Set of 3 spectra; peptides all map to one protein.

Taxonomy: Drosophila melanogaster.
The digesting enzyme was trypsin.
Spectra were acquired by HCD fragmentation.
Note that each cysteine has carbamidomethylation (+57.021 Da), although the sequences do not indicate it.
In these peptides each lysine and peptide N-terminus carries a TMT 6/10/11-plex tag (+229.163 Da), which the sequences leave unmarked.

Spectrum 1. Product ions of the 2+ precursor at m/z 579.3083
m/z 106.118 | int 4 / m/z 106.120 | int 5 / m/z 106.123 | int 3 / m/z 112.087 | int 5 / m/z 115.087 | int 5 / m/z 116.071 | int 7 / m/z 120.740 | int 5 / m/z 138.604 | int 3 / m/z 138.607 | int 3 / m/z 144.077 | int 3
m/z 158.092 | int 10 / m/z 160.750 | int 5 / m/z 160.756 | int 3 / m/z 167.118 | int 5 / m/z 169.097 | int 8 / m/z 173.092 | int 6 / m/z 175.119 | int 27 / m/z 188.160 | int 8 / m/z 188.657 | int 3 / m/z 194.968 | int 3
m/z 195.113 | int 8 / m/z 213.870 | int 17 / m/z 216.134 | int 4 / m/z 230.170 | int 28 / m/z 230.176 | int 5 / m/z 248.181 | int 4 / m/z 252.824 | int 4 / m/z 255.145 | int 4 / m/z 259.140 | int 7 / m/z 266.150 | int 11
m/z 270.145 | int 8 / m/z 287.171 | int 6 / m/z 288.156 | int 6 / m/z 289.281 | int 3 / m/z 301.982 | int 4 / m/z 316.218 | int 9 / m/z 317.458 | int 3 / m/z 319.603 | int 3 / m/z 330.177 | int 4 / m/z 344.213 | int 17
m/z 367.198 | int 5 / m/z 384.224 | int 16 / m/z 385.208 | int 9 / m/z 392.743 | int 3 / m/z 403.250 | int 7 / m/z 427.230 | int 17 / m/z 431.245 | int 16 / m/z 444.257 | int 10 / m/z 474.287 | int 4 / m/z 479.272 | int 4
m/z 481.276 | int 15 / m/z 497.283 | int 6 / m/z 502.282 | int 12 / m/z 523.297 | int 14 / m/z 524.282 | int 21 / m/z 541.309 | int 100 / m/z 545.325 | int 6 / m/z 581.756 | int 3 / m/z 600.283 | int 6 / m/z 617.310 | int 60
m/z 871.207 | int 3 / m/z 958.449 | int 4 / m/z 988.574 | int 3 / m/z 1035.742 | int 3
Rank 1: NSADPPATR
Posterior probability: 0.99
Marked peaks:
- 112.087: imm. R-NH3
- 158.092: y1-NH3
- 167.118: int PP-CO
- 169.097: int PA
- 173.092: int AT
- 175.119: y1
- 195.113: int PP
- 230.170: cleaved tag
- 259.140: y2-NH3
- 266.150: int PPA
- 270.145: int PAT
- 316.218: a1
- 330.177: y3-NH3
- 344.213: b1
- 367.198: int PPAT
- 403.250: a2
- 427.230: y4-NH3
- 431.245: b2
- 444.257: y4
- 474.287: a3
- 502.282: b3
- 523.297: y5-H2O
- 524.282: y5-NH3
- 541.309: y5
- 600.283: b4-NH3
- 617.310: b4

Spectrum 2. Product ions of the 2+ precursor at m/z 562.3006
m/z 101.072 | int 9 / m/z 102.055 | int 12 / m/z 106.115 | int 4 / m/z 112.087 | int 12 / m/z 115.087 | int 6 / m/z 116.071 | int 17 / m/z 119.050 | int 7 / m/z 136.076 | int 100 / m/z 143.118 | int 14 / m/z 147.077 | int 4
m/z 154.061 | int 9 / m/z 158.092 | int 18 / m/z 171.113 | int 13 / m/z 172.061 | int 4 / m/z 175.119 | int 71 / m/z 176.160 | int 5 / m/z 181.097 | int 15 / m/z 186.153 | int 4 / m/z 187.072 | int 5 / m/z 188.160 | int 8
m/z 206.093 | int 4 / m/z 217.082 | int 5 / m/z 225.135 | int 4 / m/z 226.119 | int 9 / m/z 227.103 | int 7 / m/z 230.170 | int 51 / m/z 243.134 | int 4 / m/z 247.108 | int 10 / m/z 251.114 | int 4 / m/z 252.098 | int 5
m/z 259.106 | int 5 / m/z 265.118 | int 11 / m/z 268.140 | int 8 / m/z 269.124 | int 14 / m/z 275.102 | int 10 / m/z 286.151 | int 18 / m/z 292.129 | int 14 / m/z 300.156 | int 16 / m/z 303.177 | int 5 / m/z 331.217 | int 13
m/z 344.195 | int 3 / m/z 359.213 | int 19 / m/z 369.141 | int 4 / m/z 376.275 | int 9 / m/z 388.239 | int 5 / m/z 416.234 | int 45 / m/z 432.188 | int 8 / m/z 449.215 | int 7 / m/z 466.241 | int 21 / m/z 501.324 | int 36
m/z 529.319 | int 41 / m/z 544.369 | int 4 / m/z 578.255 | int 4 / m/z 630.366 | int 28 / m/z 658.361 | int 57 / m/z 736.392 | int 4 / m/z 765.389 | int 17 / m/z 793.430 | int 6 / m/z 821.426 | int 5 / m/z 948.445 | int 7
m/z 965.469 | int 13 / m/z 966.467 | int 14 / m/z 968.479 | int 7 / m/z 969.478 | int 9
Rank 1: EGLEYQR
Posterior probability: 0.99
Marked peaks:
- 101.072: imm. Q
- 102.055: imm. E
- 112.087: imm. R-NH3
- 136.076: imm. Y
- 143.118: int GL-CO
- 158.092: y1-NH3
- 171.113: int GL
- 175.119: y1
- 230.170: cleaved tag
- 243.134: int LE
- 286.151: y2-NH3
- 292.129: int YQ
- 300.156: int GLE
- 303.177: y2
- 331.217: a1
- 359.213: b1
- 388.239: a2
- 416.234: b2
- 449.215: y3-NH3
- 466.241: y3
- 501.324: a3
- 529.319: b3
- 578.255: y4-NH3
- 630.366: a4
- 658.361: b4
- 765.389: y6
- 793.430: a5
- 821.426: b5

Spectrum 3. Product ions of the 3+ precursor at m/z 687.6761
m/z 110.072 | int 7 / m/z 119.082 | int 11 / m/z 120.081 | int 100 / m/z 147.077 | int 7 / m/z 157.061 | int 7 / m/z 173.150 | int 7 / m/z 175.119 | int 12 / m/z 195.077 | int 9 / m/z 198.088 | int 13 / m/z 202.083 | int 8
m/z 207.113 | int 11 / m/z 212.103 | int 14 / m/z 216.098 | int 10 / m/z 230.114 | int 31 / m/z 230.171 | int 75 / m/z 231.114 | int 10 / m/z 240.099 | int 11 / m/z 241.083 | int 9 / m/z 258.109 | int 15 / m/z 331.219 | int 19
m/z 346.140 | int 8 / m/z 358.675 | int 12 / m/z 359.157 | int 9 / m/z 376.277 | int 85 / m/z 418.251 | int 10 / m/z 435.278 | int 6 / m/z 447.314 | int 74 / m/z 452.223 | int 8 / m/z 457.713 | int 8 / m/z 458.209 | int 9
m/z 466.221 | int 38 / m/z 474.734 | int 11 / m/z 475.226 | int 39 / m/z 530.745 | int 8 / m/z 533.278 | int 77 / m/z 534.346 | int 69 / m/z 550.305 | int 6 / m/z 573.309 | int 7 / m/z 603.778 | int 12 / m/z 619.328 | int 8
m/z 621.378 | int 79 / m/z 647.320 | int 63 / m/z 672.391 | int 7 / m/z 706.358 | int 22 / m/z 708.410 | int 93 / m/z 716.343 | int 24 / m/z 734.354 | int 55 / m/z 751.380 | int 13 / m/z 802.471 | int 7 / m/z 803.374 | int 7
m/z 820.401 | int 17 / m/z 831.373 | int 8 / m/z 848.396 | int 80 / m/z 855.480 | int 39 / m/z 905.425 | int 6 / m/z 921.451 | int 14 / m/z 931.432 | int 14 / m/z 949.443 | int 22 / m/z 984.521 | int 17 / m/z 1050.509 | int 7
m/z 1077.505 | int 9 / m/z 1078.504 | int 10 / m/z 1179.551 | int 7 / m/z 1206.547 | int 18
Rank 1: TSDNSNTQEFSSSAK
Posterior probability: 0.99
Marked peaks:
- 120.081: imm. F
- 198.088: int NT-H2O
- 202.083: int NS
- 212.103: int TQ-H2O
- 216.098: int NT
- 230.114: int TQ
- 230.171: cleaved tag
- 240.099: int QE-H2O
- 258.109: int QE
- 331.219: b1
- 359.157: int TQE
- 376.277: y1
- 418.251: b2
- 447.314: y2
- 533.278: b3
- 534.346: y3
- 619.328: a4
- 621.378: y4
- 647.320: b4
- 706.358: a5
- 708.410: y5
- 716.343: b5-H2O
- 734.354: b5
- 820.401: a6
- 831.373: b6-NH3
- 848.396: b6
- 855.480: y6
- 921.451: a7
- 931.432: b7-H2O
- 949.443: b7
- 984.521: y7
- 1077.505: b8
- 1078.504: b8 M+1
- 1206.547: b9

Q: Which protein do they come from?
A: Brahma associated protein 155 kDa (mor, Q9VF03).

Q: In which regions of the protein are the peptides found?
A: NSADPPATR (71-79), TSDNSNTQEFSSSAK (422-436), EGLEYQR (1006-1012).

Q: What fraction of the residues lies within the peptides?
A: Together they cover 31 out of 1209 residues (3%).